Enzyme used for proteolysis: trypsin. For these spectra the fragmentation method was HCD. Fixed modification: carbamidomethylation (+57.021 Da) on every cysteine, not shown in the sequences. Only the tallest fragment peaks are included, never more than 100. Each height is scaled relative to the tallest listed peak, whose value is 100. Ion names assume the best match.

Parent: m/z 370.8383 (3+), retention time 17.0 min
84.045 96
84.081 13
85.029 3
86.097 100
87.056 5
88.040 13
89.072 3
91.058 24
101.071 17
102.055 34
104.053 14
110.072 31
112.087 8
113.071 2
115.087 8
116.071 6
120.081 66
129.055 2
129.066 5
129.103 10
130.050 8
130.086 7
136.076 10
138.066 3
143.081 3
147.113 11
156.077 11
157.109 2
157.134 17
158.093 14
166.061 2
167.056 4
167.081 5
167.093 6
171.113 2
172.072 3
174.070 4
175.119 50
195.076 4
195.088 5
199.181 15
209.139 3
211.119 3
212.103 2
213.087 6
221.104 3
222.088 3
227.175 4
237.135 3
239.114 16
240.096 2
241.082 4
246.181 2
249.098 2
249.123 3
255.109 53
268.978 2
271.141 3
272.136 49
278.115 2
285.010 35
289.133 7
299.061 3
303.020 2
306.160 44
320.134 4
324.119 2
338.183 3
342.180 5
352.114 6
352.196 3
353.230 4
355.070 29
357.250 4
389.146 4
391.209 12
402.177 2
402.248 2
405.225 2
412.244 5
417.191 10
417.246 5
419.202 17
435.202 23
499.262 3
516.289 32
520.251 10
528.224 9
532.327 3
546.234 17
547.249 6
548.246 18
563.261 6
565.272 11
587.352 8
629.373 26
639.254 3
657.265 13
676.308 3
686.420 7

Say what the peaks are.
y1 +R at 175.12 | y2 +M at 306.16 | y3 +E at 435.20 | y4 +Q at 563.26 | b2 +DR at 272.14 | b3 +F at 419.20 | b4 +E at 548.25 | b5 +Q at 676.31 | y1-H2O at 157.11 | y1-NH3 at 158.09 | y2-NH3 at 289.13 | y3-H2O at 417.19 | y4-NH3 at 546.23 | b2-NH3 at 255.11 | b3-NH3 at 402.18 | a1 at 88.04 | a3 at 391.21 | a4 at 520.25 | internal QEM at 389.15 | E-H2O immonium at 84.05 | Q immonium at 101.07 | E immonium at 102.06 | M immonium at 104.05 | R-NH3 immonium at 112.09 | F immonium at 120.08

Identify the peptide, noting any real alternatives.
DRFEQEMR
Certainty: 0.99
Alternatives: none